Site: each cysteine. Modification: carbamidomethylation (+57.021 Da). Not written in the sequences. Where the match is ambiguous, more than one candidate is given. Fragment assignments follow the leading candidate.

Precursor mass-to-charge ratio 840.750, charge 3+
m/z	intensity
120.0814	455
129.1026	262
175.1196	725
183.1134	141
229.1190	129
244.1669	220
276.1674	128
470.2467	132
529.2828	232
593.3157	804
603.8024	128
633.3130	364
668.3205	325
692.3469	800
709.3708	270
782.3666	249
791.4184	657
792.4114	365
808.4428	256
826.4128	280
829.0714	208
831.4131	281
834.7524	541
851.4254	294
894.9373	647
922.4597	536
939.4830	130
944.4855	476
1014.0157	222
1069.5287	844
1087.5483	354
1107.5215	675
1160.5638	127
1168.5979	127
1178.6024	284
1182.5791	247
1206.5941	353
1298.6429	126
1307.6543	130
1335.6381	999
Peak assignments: 175.1196 = y1; 276.1674 = y2; 709.3708 = y5; 808.4428 = y6; 939.4830 = y7; 470.2467 = y7(2+); 593.3157 = y9(2+); 851.4254 = y15(2+); 894.9373 = y16(2+); 944.4855 = y17(2+); 633.3130 = b6; 1107.5215 = b12; 1206.5941 = b13; 603.8024 = b13(2+); 1335.6381 = b14; 668.3205 = b14(2+); 529.2828 = y4-NH3; 692.3469 = y5-NH3; 791.4184 = y6-NH3; 922.4597 = y7-NH3; 1069.5287 = y8-NH3; 1168.5979 = y9-NH3; 1014.0157 = y18-NH3(2+); 1087.5483 = y19-NH3(2+); 1178.6024 = a13; 834.7524 = parent-H2O(3+); 229.1190 = internal-VE; 120.0814 = immonium F
First choice: GANSFRVSGSSGVEVFMVYNRTR (confidence 0.90)
PTMs: none; Elemental formula: C108H170N34O34S; Calculated mass: 2519.2339 Da; Matched intensity: 82%; Species: Homo sapiens

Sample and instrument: Source species: Homo sapiens. The protease used was trypsin. Fragmentation was done with HCD.